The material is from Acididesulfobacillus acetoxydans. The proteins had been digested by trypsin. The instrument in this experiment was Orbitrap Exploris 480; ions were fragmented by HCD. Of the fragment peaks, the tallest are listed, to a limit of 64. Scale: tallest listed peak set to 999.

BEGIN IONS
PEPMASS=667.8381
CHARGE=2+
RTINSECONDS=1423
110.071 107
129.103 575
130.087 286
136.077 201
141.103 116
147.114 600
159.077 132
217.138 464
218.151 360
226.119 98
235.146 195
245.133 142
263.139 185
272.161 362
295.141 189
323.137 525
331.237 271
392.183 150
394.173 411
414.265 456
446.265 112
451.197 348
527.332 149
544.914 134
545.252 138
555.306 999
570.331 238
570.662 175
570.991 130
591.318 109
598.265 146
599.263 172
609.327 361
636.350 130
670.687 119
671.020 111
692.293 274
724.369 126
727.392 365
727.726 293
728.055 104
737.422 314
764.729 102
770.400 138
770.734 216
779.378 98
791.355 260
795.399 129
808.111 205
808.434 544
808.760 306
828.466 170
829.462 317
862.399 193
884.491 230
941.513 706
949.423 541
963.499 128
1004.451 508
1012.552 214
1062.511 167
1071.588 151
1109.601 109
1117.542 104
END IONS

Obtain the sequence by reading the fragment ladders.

Precursor record: m/z 667.8381 | charge 2+ | neutral mass 1333.662 Da.

From a start of water plus a proton (19.018), the y ions read from the C-terminal end:
y1 147.114: +128.096 = K
y2 218.151: +71.037 = A
y3 331.237: +113.086 = L/I
y4 446.265: +115.028 = D
y5 609.327: +163.062 = Y
y6 737.422: +128.095 = K
y7 884.491: +147.069 = F
y8 941.513: +57.022 = G
y9 1012.552: +71.039 = A
y10 1109.601: +97.049 = P
Gap between the last y ion and the whole peptide (MH+): 225.07 = an unread stretch

Reading the b ions from the N-terminus, with a proton (1.007) as the start:
b? 323.137: +322.130 = an unread stretch
b? 394.173: +71.036 = A
b? 451.197: +57.024 = G
b? 598.265: +147.068 = F
b? 1004.451: +406.186 = an unread stretch
b? 1117.542: +113.091 = L/I
What is left from the last b ion to MH+ less water: 199.12 = a mass that would fit A + K

What the steps support is {225.07}PAGFKYDLAK; they leave the rest open. Each L may be isoleucine.

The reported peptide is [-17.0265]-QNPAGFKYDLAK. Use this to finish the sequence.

- [-17.0265]-QN: calculated 225.075, observed 225.07
The peptide's calculated mass is 1333.667 Da.

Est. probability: 0.90
Interpreted peaks: 147.114 [y1]; 218.151 [y2]; 331.237 [y3]; 446.265 [y4]; 609.327 [y5]; 737.422 [y6]; 884.491 [y7]; 941.513 [y8]; 1012.552 [y9]; 1109.601 [y10]; 555.306 [y10 2+]; 323.137 [b3]; 394.173 [b4]; 451.197 [b5]; 598.265 [b6]; 1004.451 [b9]; 1117.542 [b10]; 129.103 [y1-H2O]; 130.087 [y1-NH3]; 591.318 [y5-H2O]; 295.141 [a3]; 226.119 [internal PAG]; 392.183 [internal YDL]; 136.077 [imm(Y)]